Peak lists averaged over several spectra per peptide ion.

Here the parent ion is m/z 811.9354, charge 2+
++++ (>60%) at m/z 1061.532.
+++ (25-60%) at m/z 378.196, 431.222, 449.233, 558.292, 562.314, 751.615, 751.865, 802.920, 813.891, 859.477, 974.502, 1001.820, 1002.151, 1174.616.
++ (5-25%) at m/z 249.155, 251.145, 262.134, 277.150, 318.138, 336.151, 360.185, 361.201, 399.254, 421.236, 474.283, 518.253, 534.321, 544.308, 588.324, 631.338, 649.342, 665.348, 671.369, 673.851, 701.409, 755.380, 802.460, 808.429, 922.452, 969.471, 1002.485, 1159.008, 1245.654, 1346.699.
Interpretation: IYTAISDGTINLVDK
Confidence in the match: high, 99%
Close rivals: n/a
Mods: none | Elemental formula: C72H119N17O25 | Calculated monoisotopic mass: 1621.8563 Da | Share of listed intensity explained: 67%
Peak annotations: 262.134 y2 +DK; 361.201 y3 +V; 474.283 y4 +L; 588.324 y5 +N; 701.409 y6 +I; 802.460 y7 +T; 859.477 y8 +G; 974.502 y9 +D; 1061.532 y10 +S; 1174.616 y11 +I; 1245.654 y12 +A; 1346.699 y13 +T; 673.851 y13++; 755.380 y14++ +Y; 277.150 b2 +IY; 378.196 b3 +T; 449.233 b4 +A; 562.314 b5 +I; 649.342 b6 +S; 421.236 y8-H2O++; 665.348 y13-NH3++; 360.185 b3-H2O; 431.222 b4-H2O; 544.308 b5-H2O; 631.338 b6-H2O; 249.155 a2; 534.321 a5; 802.920 p-H2O++; 318.138 internal YTA-H2O; 336.151 internal YTA

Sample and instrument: The sample was obtained from Zea mays. Fragmentation: CID.